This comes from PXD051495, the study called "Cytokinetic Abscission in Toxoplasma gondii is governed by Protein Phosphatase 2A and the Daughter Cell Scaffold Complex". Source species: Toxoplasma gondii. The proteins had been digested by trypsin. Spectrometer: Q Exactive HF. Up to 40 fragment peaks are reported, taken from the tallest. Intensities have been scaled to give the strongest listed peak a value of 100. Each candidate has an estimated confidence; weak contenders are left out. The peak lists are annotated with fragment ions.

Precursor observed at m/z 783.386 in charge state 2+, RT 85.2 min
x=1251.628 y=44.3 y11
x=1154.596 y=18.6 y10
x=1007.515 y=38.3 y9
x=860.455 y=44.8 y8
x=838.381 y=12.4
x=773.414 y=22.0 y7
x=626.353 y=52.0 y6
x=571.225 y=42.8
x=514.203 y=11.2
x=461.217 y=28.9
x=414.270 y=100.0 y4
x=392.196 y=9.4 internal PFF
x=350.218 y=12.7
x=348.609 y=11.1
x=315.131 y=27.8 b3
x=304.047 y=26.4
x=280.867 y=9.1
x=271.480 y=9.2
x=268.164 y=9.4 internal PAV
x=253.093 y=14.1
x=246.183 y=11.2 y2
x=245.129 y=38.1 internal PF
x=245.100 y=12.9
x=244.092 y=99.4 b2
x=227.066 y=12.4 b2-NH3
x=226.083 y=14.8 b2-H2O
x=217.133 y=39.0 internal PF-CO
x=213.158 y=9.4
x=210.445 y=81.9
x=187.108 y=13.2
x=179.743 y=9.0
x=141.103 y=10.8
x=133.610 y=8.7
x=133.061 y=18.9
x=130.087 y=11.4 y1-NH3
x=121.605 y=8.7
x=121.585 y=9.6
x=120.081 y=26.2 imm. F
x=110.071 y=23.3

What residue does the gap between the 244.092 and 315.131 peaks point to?
Gap of 71.039 observed, consistent with residue mass 71.037 for alanine (A).

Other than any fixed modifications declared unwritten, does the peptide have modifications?
No, none to report.

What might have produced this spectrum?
{"DQAPFFSFPDPAVK": "99%"}

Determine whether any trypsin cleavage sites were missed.
It has none.

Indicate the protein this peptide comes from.
Phospholipase (TGRH88_017780, A0A7J6KCV1), residues 287 to 300.

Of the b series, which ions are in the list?
b2 and b3.